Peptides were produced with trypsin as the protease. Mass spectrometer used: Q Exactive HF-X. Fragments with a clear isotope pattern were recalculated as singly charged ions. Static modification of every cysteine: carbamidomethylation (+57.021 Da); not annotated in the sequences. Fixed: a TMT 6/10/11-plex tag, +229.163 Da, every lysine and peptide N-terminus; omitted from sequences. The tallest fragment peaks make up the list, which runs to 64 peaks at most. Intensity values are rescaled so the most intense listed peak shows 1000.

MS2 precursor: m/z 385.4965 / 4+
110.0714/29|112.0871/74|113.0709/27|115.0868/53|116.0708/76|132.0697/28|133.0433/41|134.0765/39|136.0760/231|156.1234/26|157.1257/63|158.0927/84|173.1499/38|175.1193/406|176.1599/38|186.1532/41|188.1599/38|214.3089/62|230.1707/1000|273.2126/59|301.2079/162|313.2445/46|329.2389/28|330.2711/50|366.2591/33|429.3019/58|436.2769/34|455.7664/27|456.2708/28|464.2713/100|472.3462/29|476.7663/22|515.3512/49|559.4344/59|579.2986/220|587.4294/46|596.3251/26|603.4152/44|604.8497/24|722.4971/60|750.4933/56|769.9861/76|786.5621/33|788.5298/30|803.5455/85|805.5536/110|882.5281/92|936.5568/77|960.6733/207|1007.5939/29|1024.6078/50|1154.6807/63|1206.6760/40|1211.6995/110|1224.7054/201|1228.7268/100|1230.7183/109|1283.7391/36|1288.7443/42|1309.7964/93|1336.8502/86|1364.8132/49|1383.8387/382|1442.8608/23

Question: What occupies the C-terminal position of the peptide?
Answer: Arginine, symbol R.

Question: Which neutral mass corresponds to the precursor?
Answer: The calculation (m/z − 1.00728) × 4 returns 1537.957 Da.

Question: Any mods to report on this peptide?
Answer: None to report.

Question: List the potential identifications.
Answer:
* AYDKAKR [0.99]

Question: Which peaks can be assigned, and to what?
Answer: [(112.0871, "imm(R-NH3)"), (136.0760, "imm(Y)"), (158.0927, "y(1)-NH3"), (175.1193, "y(1)"), (230.1707, "tag ion"), (273.2126, "a(1)"), (301.2079, "b(1)"), (436.2769, "a(2)"), (464.2713, "b(2)"), (515.3512, "y(2)-NH3"), (579.2986, "b(3)"), (603.4152, "y(3)"), (769.9861, "p++"), (786.5621, "internal KAK"), (936.5568, "b(4)"), (960.6733, "y(4)"), (1007.5939, "b(5)")]

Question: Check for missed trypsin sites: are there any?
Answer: 2 missed: after K4 and K6.

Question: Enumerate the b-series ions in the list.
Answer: b1, b2, b3, b4 and b5.